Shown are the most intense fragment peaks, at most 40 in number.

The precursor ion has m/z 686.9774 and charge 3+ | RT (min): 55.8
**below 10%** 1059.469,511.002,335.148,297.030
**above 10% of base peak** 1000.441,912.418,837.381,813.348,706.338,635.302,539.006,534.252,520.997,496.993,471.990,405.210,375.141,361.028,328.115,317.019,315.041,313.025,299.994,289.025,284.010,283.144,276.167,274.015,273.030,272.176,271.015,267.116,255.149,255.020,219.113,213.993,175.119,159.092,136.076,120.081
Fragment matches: 120.081 is imm(F), 136.076 is imm(Y), 159.092 is imm(W), 175.119 is y1, 272.176 is a2, 276.167 is y2, 328.115 is int(PDD), 405.210 is y3, 534.252 is y4, 635.302 is y5, 706.338 is y6, 813.348 is b7, 837.381 is y7, 912.418 is b8, 1000.441 is y8
Sequence: WIDAPDDVFYMATEETR (prob. 99%)
Modified residues: none; Chemical formula: C92H131N21O31S; Calculated mass: 2057.9041 Da; Precursor mass error: +3.1 ppm; Share of listed intensity explained: 47%; Bond coverage: 10 of 16; Source protein: Metastasis-associated protein MTA1 (MTA1, Q13330); Taxon: Homo sapiens; Residues whose order the peaks leave open: W1-D7

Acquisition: The sample derives from Homo sapiens. How were the ions fragmented? By HCD.